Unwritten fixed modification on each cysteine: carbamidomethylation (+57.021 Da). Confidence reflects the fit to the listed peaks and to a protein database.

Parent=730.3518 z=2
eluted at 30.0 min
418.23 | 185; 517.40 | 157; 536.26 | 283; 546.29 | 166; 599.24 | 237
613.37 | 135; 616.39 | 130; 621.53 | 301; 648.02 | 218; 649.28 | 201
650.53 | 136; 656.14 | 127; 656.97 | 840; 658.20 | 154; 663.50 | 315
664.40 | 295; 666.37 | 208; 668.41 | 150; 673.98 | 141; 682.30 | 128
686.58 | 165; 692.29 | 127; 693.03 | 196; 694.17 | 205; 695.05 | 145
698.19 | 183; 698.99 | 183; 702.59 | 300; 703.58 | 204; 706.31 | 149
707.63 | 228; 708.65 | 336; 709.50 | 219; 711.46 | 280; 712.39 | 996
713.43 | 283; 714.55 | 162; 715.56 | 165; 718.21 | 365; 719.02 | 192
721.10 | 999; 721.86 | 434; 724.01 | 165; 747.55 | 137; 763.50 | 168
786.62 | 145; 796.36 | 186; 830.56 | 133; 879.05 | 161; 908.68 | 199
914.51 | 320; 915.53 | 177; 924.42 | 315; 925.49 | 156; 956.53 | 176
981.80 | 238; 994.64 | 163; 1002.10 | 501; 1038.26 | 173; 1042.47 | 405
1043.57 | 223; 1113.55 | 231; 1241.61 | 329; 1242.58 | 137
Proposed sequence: SFMAVKSYQAQAE 99%
Modified residues: none | Elemental formula: C64H98N16O21S | Calculated monoisotopic mass: 1458.6813 Da | Precursor error: +5.3 ppm | Explained intensity: 35% | Backbone bonds with an ion: 8 of 12 | Order not shown by the fragments: S1-F2, M3-V5, S7-Y8
Labelled peaks: precursor-H2O²⁺ = 721.10 | b12²⁺ = 656.97 | b9 = 1042.47 | b11 = 1241.61 | b8 = 914.51 | y8 = 924.42 | b11²⁺ = 621.53 | b5 = 536.26 | b10 = 1113.55 | b9+i = 1043.57 | y7 = 796.36 | y4 = 418.23 | b8+i = 915.53 | y5 = 546.29 | y8+i = 925.49 | b11+i = 1242.58 | y11²⁺ = 613.37 | y6-NH3 = 692.29

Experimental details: Sample conditions: run type: standard; material: synthetic tryptic peptide pool. Fragmentation: CID; instrument: Orbitrap Fusion ETD. Expect fragment mass errors of up to 0.5 m/z. Sample: chemically synthesised peptides.